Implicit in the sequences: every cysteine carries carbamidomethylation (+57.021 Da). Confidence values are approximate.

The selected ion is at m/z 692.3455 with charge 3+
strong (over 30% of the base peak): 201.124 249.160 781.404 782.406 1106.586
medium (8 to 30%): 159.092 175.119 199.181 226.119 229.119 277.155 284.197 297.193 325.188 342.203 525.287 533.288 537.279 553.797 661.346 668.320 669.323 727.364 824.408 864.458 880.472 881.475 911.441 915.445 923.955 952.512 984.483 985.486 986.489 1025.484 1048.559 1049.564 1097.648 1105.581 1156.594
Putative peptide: DLLVAHNTWNSYQNMLR
Estimated probability: 99%
Chemical formula: C91H139N27O27S; Calculated monoisotopic mass: 2074.0054 Da; Mass error: +4.4 ppm; Explained intensity: 28%; Bonds covered: 10 of 16; Order not fixed by the main ion series: D1-L2, V4-H6, N7-T8, N14-L16
Labelled peaks:
- W immonium, 159.092
- y1, 175.119
- a2, 201.124
- b2, 229.119
- LVA internal, 284.197
- b6^2, 325.188
- b3, 342.203
- y4, 533.288
- y5, 661.346
- y6, 824.408
- b8, 864.458
- y7, 911.441
- y15-NH3^2, 915.445
- y15^2, 923.955
- y8, 1025.484
Likely co-fragmented peptide: YLGPAVLMQAYR (2+), giving b2 277.155, y4 537.279, y5 668.320, y6 781.404, y7 880.472, y9 1048.559, y10 1105.581

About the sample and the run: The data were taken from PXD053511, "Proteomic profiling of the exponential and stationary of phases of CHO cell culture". Sample: Cricetulus griseus. Experimental condition: strain: CHO-K1GS (non-antibody producing); material: cell pellet; medium: CD FortiCHO with 4 mM L-glutamine; treatment: cycloheximide before harvest; dose: 100 µg/ml for 5 min; time: 96 h (exponential phase). The proteins were cleaved with trypsin. These are HCD spectra acquired on Orbitrap Eclipse.